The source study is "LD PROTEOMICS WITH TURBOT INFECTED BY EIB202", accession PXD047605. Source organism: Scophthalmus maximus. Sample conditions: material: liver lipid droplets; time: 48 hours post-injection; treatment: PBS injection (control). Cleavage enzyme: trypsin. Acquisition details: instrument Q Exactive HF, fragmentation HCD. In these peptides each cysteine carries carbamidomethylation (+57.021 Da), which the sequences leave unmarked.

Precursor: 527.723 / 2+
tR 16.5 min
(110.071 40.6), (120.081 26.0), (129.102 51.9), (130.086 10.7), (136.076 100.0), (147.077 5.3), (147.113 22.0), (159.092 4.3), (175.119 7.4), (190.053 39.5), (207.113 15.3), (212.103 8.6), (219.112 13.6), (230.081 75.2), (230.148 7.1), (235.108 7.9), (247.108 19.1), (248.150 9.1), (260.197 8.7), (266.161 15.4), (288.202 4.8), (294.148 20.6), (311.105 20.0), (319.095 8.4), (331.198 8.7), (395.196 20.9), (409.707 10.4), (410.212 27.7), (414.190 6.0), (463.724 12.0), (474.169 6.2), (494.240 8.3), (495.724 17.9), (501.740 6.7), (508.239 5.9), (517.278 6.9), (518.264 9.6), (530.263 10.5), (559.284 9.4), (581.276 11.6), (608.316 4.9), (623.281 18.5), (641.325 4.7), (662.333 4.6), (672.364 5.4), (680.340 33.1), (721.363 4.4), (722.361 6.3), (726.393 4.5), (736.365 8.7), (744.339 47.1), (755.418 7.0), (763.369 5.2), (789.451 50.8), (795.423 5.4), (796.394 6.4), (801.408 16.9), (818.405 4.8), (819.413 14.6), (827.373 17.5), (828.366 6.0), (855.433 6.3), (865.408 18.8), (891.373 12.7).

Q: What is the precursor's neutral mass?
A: It is 1053.431 Da, since (m/z − 1.00728) × 2 gives that value.

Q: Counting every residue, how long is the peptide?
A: Residues: 7.

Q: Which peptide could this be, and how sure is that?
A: YM[Oxidation]YWTM[Oxidation]K (0.99)

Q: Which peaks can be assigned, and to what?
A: y_1-H2O = 129.102, y_1-NH3 = 130.086, immonium Y = 136.076, y_1 = 147.113, immonium W = 159.092, y_2-CH4SO = 230.148, b_2-CH4SO = 247.108, y_2 = 294.148, b_2 = 311.105, y_3-CH4SO = 331.198, y_3 = 395.196, b_3 = 474.169, precursor-CH4SO++ = 495.724, y_4-CH4SO = 517.278, y_4 = 581.276, y_5-CH4SO = 680.340, y_5 = 744.339, y_6-CH4SO = 827.373, y_6 = 891.373

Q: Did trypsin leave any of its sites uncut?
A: There are none.